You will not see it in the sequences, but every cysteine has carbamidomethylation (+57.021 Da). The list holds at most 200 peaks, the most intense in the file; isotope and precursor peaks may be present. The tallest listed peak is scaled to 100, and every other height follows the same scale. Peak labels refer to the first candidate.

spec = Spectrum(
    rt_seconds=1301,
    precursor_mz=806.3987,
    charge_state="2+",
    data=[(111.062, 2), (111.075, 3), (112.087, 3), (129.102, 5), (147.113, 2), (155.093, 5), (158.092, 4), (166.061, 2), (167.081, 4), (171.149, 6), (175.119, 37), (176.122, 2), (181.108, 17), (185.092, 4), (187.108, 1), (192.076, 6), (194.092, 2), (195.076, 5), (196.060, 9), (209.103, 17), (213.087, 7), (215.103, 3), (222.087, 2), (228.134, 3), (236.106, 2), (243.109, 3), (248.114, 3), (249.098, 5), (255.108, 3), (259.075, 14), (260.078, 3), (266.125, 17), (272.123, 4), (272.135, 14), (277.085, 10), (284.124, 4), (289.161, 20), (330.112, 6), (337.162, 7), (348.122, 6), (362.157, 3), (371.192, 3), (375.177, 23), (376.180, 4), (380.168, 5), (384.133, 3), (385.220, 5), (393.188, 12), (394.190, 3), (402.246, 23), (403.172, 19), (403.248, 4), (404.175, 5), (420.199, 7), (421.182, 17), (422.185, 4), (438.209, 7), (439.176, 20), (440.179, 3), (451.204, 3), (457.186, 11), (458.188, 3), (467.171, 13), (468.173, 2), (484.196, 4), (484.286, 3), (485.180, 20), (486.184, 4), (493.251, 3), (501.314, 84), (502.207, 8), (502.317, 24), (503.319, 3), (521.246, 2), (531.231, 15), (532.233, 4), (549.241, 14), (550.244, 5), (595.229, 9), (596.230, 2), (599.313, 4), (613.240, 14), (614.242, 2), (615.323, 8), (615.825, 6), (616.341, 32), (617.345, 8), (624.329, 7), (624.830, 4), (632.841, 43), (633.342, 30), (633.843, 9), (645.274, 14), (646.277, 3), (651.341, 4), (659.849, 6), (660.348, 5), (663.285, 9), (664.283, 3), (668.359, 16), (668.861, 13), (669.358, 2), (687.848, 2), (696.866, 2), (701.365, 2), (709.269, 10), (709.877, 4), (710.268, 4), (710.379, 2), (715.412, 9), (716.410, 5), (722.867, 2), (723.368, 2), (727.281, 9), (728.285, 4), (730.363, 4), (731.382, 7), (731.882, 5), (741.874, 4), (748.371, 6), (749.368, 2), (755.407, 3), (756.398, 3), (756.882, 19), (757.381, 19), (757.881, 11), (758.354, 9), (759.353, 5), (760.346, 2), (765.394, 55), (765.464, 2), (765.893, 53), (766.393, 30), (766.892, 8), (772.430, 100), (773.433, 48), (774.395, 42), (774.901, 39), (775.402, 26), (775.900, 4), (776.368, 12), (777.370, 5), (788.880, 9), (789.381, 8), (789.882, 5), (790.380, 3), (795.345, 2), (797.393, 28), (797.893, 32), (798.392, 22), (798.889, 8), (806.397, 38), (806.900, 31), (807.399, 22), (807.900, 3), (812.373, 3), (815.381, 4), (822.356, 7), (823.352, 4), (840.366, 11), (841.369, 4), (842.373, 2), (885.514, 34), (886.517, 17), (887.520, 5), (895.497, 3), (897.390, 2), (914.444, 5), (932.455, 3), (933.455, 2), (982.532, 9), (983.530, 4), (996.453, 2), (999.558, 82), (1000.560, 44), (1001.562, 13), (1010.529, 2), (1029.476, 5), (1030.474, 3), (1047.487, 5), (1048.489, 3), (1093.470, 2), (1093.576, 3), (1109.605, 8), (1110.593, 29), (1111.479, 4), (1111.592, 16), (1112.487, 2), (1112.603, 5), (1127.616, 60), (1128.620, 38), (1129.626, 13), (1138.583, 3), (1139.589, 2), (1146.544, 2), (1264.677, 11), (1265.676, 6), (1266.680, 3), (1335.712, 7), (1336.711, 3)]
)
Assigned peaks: y1 (175.12); y2 (289.16); y3 (402.25); y4 (501.31); y5 (616.34); y6 (715.41); y7 (772.43); y8 (885.51); y9 (999.56); y10 (1127.62); y11 (1264.68); y11 2+ (632.84); y12 (1335.71); y12 2+ (668.36); y13 2+ (741.87); b2 (277.09); b3 (348.12); b4 (485.18); b5 (613.24); b6 (727.28); b7 (840.37); b8 (897.39); b9 (996.45); b10 (1111.48); y1-NH3 (158.09); y2-NH3 (272.14); y3-NH3 (385.22); y4-NH3 (484.29); y5-NH3 (599.31); y7-NH3 (755.41); y9-NH3 (982.53); y10-H2O (1109.61); y10-NH3 (1110.59); y11-NH3 2+ (624.33); y12-NH3 2+ (659.85); y13-CH4SO 2+ (709.88); b2-CH4SO (213.09); b2-H2O (259.08); b3-CH4SO (284.12); b3-H2O (330.11); b4-CH4SO (421.18); b4-H2O (467.17); b5-CH4SO (549.24); b5-H2O (595.23); b6-CH4SO (663.29); b6-H2O (709.27); b7-CH4SO (776.37); b7-H2O (822.36); b9-CH4SO (932.46); b10-CH4SO (1047.49); b10-H2O (1093.47); a4 (457.19); a7 (812.37); precursor-CH4SO 2+ (774.40); precursor-H2O 2+ (797.39); precursor 2+ (806.40); internal-AH-CO (181.11); internal-VD-CO (187.11); internal-AH (209.10); internal-VD (215.10); internal-NI (228.13); internal-QN (243.11); internal-HQ (266.13); internal-GVD (272.12); internal-AHQ (337.16); internal-GVDV (371.19); internal-HQN (380.17); internal-AHQN (451.20); internal-M(+15.99)AHQ (484.20); internal-HQNI (493.25); imm(R-NH3) (112.09); y1 isotope (176.12); b2-H2O isotope (260.08); y3 isotope (403.25); b4-CH4SO isotope (422.19); a4 isotope (458.19); b4-H2O isotope (468.17); b4 isotope (486.18); y4 isotope (502.32); y4 2nd isotope (503.32); b5-CH4SO isotope (550.24); b5-H2O isotope (596.23); b5 isotope (614.24); y5 isotope (617.35); y11-NH3 2+ isotope (624.83); y11 2+ isotope (633.34); y11 2+ 2nd isotope (633.84); y12-NH3 2+ isotope (660.35); b6-CH4SO isotope (664.28); y12 2+ isotope (668.86); y12 2+ 2nd isotope (669.36); b6-H2O isotope (710.27); y13-CH4SO 2+ isotope (710.38); y6 isotope (716.41); b6 isotope (728.29); y7 isotope (773.43); precursor-CH4SO 2+ isotope (774.90); precursor-CH4SO 2+ 2nd isotope (775.40); precursor-CH4SO 2+ 3rd isotope (775.90); b7-CH4SO isotope (777.37); precursor-H2O 2+ isotope (797.89); precursor-H2O 2+ 2nd isotope (798.39); precursor-H2O 2+ 3rd isotope (798.89); precursor 2+ isotope (806.90); precursor 2+ 2nd isotope (807.40); precursor 2+ 3rd isotope (807.90); b7 isotope (841.37); b7 2nd isotope (842.37); y8 isotope (886.52); y8 2nd isotope (887.52); b9-CH4SO isotope (933.46); y9-NH3 isotope (983.53); y9 isotope (1000.56); y9 2nd isotope (1001.56); b10-CH4SO isotope (1048.49); y10-NH3 isotope (1111.59); b10 isotope (1112.49); y10-NH3 2nd isotope (1112.60); y10 isotope (1128.62); y10 2nd isotope (1129.63); y11 isotope (1265.68); y11 2nd isotope (1266.68); y12 isotope (1336.71)
ID: EM(+15.99)AHQNIGVDVLNR
Est. probability: 0.99
PTMs: oxidation on M2
Formula: C66H110N22O23S
Monoisotopic mass: 1610.7835 Da
Bonds covered: 13 of 13

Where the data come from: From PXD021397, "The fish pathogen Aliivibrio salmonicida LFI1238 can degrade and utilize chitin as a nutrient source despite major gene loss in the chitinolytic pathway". Sample: Aliivibrio salmonicida LFI1238. Recorded for this sample: strain: LFI1238; medium: minimal medium with 1% beta-chitin as sole carbon source; time: mid-exponential phase. enzyme=trypsin. Run on Q Exactive, fragmented with HCD.